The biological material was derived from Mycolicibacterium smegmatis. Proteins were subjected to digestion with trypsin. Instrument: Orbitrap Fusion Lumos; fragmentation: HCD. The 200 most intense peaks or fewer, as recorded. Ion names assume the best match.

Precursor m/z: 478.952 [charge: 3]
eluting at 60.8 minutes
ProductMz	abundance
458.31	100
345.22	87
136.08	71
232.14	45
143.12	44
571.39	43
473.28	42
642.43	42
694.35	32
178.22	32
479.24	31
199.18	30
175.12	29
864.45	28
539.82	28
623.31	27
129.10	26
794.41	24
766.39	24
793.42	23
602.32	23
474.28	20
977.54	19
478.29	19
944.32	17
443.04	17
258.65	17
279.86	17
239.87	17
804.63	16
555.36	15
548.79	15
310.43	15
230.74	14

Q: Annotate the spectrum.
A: 175.12 -> y1 +R; 232.14 -> y2 +G; 345.22 -> y3 +L; 458.31 -> y4 +L; 571.39 -> y5 +L; 642.43 -> y6 +A; 539.82 -> y10^2; 623.31 -> b6; 694.35 -> b7 +A; 793.42 -> b8 +V; 864.45 -> b9 +A; 977.54 -> b10 +L; 143.12 -> a2; 794.41 -> b8 13C

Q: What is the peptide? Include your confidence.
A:
1. GLSVHEAVALLLGR | secure, 99%

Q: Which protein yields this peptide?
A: Glycerol-3-phosphate dehydrogenase [NAD(P)+] (gpsA, A0QUZ5), residues 313 to 326.

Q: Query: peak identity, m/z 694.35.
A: m/z 694.35, ion b7, the first 7 residues (GLSVHEA), charge 1+.